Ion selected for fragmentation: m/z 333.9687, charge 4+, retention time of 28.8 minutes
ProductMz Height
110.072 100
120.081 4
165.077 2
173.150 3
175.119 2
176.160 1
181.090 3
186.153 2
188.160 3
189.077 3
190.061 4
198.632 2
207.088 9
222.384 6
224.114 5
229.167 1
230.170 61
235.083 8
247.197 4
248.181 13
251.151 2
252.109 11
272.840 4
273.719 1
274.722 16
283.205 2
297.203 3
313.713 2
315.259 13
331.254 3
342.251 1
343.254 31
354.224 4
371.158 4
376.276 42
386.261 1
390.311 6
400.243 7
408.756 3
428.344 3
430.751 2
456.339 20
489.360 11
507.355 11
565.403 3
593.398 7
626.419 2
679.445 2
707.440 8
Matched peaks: 376.276 [y(1)]; 489.360 [y(2)]; 626.419 [y(3)]; 313.713 [y(3) 2+]; 343.254 [b(1)]; 456.339 [b(2)]; 593.398 [b(3)]; 297.203 [b(3) 2+]; 707.440 [b(4)]; 354.224 [b(4) 2+]; 430.751 [y(5)-NH3 2+]; 315.259 [a(1)]; 428.344 [a(2)]; 565.403 [a(3)]; 679.445 [a(4)]; 224.114 [internal-HN-CO]; 251.151 [internal-LH]; 252.109 [internal-HN]; 110.072 [Imm-H]; 230.170 [intact tag]
Putative peptide: (+229.16)-LLHNHLK(+229.16)
Confidence: 0.99
Elemental formula: C56[13C]8H107N15[15N]2O13 | Calculated mass: 1331.8443 Da | Bond coverage: 6 of 6 | Order taken from the database: none

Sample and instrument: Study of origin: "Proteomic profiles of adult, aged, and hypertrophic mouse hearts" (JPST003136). Sample species: Mus musculus. Experimental condition: strain: C57BL/6J; material: heart left ventricle. The peptides come from proteins digested with trypsin. The measurements used Q Exactive as the mass spectrometer and HCD for fragmentation.